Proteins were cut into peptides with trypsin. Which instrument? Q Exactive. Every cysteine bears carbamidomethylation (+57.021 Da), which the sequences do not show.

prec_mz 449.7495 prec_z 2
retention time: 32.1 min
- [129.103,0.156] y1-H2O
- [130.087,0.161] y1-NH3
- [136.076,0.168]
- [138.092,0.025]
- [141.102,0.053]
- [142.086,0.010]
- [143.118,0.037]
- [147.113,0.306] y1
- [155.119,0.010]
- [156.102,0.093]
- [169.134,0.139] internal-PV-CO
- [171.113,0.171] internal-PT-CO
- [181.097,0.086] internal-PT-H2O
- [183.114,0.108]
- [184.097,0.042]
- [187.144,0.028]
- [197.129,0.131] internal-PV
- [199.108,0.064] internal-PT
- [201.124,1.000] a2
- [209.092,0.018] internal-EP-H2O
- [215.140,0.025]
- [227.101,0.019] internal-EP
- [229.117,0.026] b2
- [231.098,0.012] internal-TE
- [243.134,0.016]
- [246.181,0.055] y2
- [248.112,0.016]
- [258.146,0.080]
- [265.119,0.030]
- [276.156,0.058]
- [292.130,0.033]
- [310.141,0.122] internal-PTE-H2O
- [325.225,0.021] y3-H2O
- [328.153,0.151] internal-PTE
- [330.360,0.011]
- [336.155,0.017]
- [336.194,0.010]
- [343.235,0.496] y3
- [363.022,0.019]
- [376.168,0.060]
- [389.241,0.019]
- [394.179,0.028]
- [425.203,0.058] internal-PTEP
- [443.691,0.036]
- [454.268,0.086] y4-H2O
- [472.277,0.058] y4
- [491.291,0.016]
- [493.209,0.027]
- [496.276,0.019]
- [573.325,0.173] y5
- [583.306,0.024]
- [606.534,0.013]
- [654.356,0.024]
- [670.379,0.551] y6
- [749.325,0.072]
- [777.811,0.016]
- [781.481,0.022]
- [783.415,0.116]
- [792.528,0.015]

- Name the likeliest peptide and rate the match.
  DLPTEPVK [secure]

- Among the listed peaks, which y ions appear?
  y1, y2, y3, y4, y5 and y6.

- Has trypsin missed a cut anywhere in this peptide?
  It has none.